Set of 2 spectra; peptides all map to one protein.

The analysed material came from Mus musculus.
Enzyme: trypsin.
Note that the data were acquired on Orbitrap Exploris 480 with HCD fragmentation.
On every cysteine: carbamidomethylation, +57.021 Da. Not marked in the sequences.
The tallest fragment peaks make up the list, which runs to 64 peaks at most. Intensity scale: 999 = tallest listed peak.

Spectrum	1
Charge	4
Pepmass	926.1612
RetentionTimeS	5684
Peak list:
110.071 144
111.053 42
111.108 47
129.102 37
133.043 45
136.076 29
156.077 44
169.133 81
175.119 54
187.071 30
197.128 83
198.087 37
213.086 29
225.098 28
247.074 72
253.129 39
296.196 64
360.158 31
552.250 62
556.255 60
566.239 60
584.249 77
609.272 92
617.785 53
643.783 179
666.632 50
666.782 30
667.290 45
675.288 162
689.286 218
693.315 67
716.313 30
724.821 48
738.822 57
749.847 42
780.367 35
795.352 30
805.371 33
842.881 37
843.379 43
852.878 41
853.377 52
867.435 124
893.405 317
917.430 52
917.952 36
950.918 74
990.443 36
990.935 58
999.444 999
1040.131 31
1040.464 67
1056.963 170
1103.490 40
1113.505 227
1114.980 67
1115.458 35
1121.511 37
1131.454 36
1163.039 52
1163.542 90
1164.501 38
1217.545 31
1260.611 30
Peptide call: MDLSHPVHADNCVLDPDTGECWREPPAYTYR, 0.99
Matched peaks: 999.444 y16++ | 893.405 y14++ | 1113.505 y18++ | 689.286 b12++ | 1056.963 y17++ | 110.071 imm H | 867.435 y7 | 609.272 b11++ | 1163.542 y19++ M+1 | 197.128 int. PV | 169.133 int. PV-CO | 584.249 b5 | 950.918 y15++ | 247.074 b2 | 1040.464 y26+++ M+1 | 552.250 b10++ | 566.239 b5-H2O | 556.255 a5 | 990.935 y16-NH3++ | 738.822 b13++ | 175.119 y1 | 917.430 b8 | 1163.039 y19++ | 853.377 b15++ M+1 | 666.632 y16+++ | 133.043 imm C(cam) | 843.379 y13++ M+1 | 749.847 y11++ | 852.878 b15++ | 1103.490 b10 | 842.881 y13++ | 990.443 y16-H2O++ | 780.367 b7 | 805.371 y12-H2O++ | 1040.131 y26+++ | 360.158 b3 | 1217.545 b11 | 187.071 int. AD | 136.076 imm Y | 213.086 int. DP | 225.098 int. SH

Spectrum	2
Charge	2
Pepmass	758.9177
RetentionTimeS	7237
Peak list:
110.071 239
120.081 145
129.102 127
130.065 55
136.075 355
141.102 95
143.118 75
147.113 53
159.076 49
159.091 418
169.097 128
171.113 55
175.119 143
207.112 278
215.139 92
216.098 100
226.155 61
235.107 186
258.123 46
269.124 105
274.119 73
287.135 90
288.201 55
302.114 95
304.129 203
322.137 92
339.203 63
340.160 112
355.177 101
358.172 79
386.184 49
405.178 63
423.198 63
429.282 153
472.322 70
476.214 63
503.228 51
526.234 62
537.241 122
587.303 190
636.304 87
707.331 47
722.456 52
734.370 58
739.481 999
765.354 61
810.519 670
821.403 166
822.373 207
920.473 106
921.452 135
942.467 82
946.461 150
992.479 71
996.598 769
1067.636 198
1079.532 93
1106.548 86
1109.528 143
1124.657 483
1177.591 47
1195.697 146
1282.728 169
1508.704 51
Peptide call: AYSAGAWAPAVALLR, 0.99
Matched peaks: 739.481 y7 | 996.598 y9 | 810.519 y8 | 1124.657 y11 | 159.091 imm W | 136.075 imm Y | 207.112 a2 | 304.129 b3-H2O | 1067.636 y10 | 235.107 b2 | 1282.728 y13 | 1195.697 y12 | 175.119 y1 | 169.097 int. AP | 355.177 int. WAP | 216.098 int. SAG | 141.102 int. AP-CO | 322.137 b3 | 287.135 int. SAGA | 143.118 int. AV-CO | 472.322 y4 | 339.203 int. APAV | 171.113 int. AV | 288.201 y2 | 722.456 y7-NH3 | 503.228 b6-H2O | 386.184 int. AGAW | 159.076 int. SA | 258.123 int. AW
Probable second peptide in the scan: DGIHNVEGVAVDWMGDNLYWTDDGPKK/4 at m/z 758.60, with 147.113 y1 | 423.198 b4 | 429.282 y4 | 537.241 b5 | 765.354 b7 | 822.373 b8 | 946.461 y8 | 992.479 b10 | 1109.528 y9 | 1508.704 y13

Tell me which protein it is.
Prolyl 3-hydroxylase 3 (P3h3, Q8CG70).

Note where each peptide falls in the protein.
AYSAGAWAPAVALLR (49-63), MDLSHPVHADNCVLDPDTGECWREPPAYTYR (573-603).

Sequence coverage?
6% of the protein: 46 of 732 residues.